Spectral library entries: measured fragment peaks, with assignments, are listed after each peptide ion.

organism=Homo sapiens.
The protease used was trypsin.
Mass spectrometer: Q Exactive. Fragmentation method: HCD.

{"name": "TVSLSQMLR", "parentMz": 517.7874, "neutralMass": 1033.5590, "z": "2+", "data": [[101.072,80,"imm(Q)"],[102.056,10],[110.072,116],[115.118,10],[120.081,86],[124.758,11],[128.107,39],[129.103,64],[130.087,28],[134.255,10],[136.076,124],[137.117,18],[143.119,14],[147.113,20],[155.117,17],[155.129,13],[158.092,16,"y1-NH3"],[159.092,23],[159.112,15],[169.134,15],[173.129,999,"a2"],[173.145,14],[175.119,77,"y1"],[177.102,41],[178.089,10],[181.140,15],[197.129,38],[199.180,18],[201.124,241,"b2"],[205.098,24],[215.138,11],[216.098,24,"internal-SQ"],[242.151,15],[252.181,24],[266.124,12],[267.777,13],[270.145,47,"b3-H2O"],[271.177,18,"y2-NH3"],[272.175,32],[283.144,32],[288.156,51,"b3"],[288.203,26,"y2"],[310.214,26],[362.181,21],[398.205,13],[402.219,14,"y3-NH3"],[408.722,15,"y7-H2O^2"],[419.245,29,"y3"],[490.240,36],[528.335,11],[547.310,46],[601.351,16],[603.323,30],[634.335,228,"y5"],[644.386,16],[695.354,12],[716.415,36],[724.444,18],[732.420,11],[736.362,35],[747.416,107,"y6"],[816.431,34],[834.452,809,"y7"],[849.448,16]]}
Match confidence: 0.99

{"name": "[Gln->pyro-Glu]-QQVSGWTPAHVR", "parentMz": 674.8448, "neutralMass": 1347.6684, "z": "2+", "data": [[101.071,121,"imm(Q)"],[110.072,205,"imm(H)"],[120.081,155],[129.066,90],[136.076,148],[144.352,64],[157.134,83],[159.093,159,"imm(W)"],[159.113,72],[171.112,68],[175.120,138,"y1"],[181.140,100],[202.086,60],[212.103,57,"a2"],[219.828,64],[240.099,465,"b2"],[271.911,74],[274.189,72,"y2"],[279.099,92],[285.127,62],[311.173,193,"a3"],[339.167,357,"b3"],[340.697,65,"y6^2"],[408.190,81,"b4-H2O"],[411.249,89,"y3"],[426.198,129,"b4"],[456.268,159],[465.206,229,"b5-H2O"],[483.218,67,"b5"],[497.843,69],[562.744,62],[579.340,999,"y5"],[612.833,70],[666.345,79],[680.385,632,"y6"],[719.851,68],[770.350,90,"b7"],[866.463,119,"y7"],[923.487,317,"y8"],[924.476,228],[1010.521,369,"y9"],[1011.506,218]]}
Match confidence: 0.99

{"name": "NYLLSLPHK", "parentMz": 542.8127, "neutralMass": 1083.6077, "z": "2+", "data": [[101.072,49],[104.053,42],[105.919,30],[110.072,208,"imm(H)"],[115.841,28],[117.620,30],[120.081,262],[123.837,26],[129.103,39,"y1-H2O"],[136.076,543,"imm(Y)"],[137.117,50],[146.060,105],[147.113,114,"y1"],[155.082,37],[156.077,44],[157.134,52],[167.020,67],[173.128,65],[175.119,45],[181.139,43],[185.129,41],[191.082,49],[197.129,70],[207.125,50,"internal-PH-CO"],[215.139,30],[217.134,68],[226.118,72],[227.176,44,"internal-LL"],[228.134,46],[232.109,50],[233.092,160],[235.120,287,"internal-PH"],[249.162,85],[250.098,22],[250.119,999,"a2"],[253.131,61],[261.088,49,"b2-NH3"],[266.161,51,"y2-H2O"],[278.114,469,"b2"],[284.171,183,"y2"],[296.160,33],[329.155,39],[348.207,40],[363.212,128,"y3-H2O"],[366.224,36],[373.190,36,"b3-H2O"],[374.173,58,"b3-NH3"],[381.226,742,"y3"],[389.045,32],[391.199,327,"b3"],[411.258,38,"internal-LSLP"],[419.476,30],[468.521,30],[480.220,49],[494.309,44,"y4"],[534.263,57],[581.341,280,"y5"],[676.411,72,"y6-H2O"],[694.424,452,"y6"],[704.399,49,"b6"],[718.401,38],[739.670,37],[789.490,45],[807.509,378,"y7"],[844.381,63],[930.043,37],[981.554,42]]}
Match confidence: 0.99

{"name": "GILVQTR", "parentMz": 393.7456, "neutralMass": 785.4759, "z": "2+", "data": [[101.072,99,"imm(Q)"],[104.054,40],[107.967,40],[110.072,241],[116.071,32],[120.082,88],[127.087,65],[129.066,38],[129.103,53],[131.118,95],[136.076,72],[137.117,99],[143.118,999,"a2"],[147.112,38],[149.024,310],[150.027,316],[155.082,50],[167.093,37],[171.113,223,"b2"],[175.119,182,"y1"],[181.139,84],[182.129,61],[183.113,107],[185.166,179,"internal-LV-CO"],[187.144,50],[213.160,74,"internal-LV"],[213.475,37],[228.136,42,"internal-VQ"],[235.120,149],[242.151,66],[259.142,57,"y2-NH3"],[269.642,38],[276.166,42,"y2"],[284.198,72,"b3"],[300.303,39],[308.691,39,"y5^2"],[312.180,53],[349.205,43],[359.065,39],[369.189,39],[386.215,54,"y3-H2O"],[399.210,54],[404.226,452,"y3"],[408.915,38],[411.719,37],[421.754,47],[448.232,67],[451.269,76],[470.248,159],[503.294,630,"y4"],[514.316,67],[563.302,42],[564.347,44],[598.303,65],[616.284,63],[616.379,978,"y5"],[711.393,62],[754.096,37]]}
Match confidence: 0.95

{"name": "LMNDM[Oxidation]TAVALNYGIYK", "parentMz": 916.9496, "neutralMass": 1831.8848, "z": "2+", "data": [[104.053,109,"imm(M)"],[116.401,79],[120.081,110],[129.103,174,"y1-H2O"],[136.076,192,"imm(Y)"],[138.887,77],[146.313,67],[147.113,193,"y1"],[155.081,126],[155.983,79],[169.134,513],[217.137,710,"a2"],[226.119,108],[242.150,98,"internal-AVA"],[245.132,304,"b2"],[246.090,69,"internal-MN"],[249.092,78,"internal-M[Oxidation]T"],[263.067,76],[285.187,79],[298.139,79],[310.176,559,"y2"],[325.185,157],[335.134,123,"internal-NYG"],[359.174,95,"b3"],[361.116,112,"internal-MND"],[377.116,139,"internal-NDM[Oxidation]"],[423.257,116,"y3"],[480.282,434,"y4"],[615.309,83],[643.338,245,"y5"],[757.389,441,"y6"],[870.467,416,"y7"],[885.941,85],[941.512,999,"y8"],[1005.001,90],[1040.580,567,"y9"],[1111.610,477,"y10"],[1112.589,174],[1195.622,100,"y11-NH3"],[1212.662,427,"y11"],[1213.647,203],[1411.723,110],[1474.704,106],[1524.720,138]]}
Match confidence: 0.99

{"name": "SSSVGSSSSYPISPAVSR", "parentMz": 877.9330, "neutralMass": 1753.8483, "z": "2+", "data": [[107.153,11],[129.066,17],[129.292,16],[141.103,18],[148.635,13],[154.970,14],[155.071,14],[157.061,32,"b2-H2O"],[159.113,41,"internal-SV-CO"],[175.072,43,"b2"],[175.120,46,"y1"],[187.109,34,"internal-SV"],[196.073,15],[226.083,81],[244.093,245,"b3-H2O"],[244.130,35,"internal-SVG"],[256.131,21,"internal-SPA"],[262.103,70,"b3"],[262.152,72,"y2"],[301.118,21],[313.152,42],[315.167,46],[320.124,20],[325.153,20],[331.161,28,"internal-SSVG"],[333.179,21,"a4"],[341.148,14],[343.162,82,"b4-H2O"],[361.173,32,"b4"],[361.220,30,"y3"],[364.160,21],[365.147,18],[382.174,45],[385.172,15],[388.144,19],[400.183,42,"b5-H2O"],[413.741,16],[418.192,24,"b5"],[424.183,17],[434.170,15],[451.194,20],[452.176,28],[469.204,55],[487.217,28,"b6-H2O"],[505.224,27,"b6"],[521.197,18],[529.232,24],[529.310,245,"y5"],[551.207,20],[556.233,37],[574.246,33,"b7-H2O"],[575.242,29],[608.238,18],[616.344,196,"y6"],[632.263,19],[643.262,35],[719.293,22],[729.427,22,"y7"],[730.303,34],[748.303,19],[809.444,34],[826.481,999,"y8"],[855.108,18],[862.499,15],[875.353,39],[893.359,35],[911.374,20,"b10-H2O"],[989.544,193,"y9"],[1047.815,16],[1076.575,194,"y10"],[1135.875,23],[1163.608,175,"y11"],[1250.643,185,"y12"],[1251.380,17],[1301.646,18],[1337.674,124,"y13"],[1359.662,19],[1376.675,23,"y14-H2O"],[1394.697,350,"y14"],[1493.751,18,"y15"]]}
Match confidence: 0.99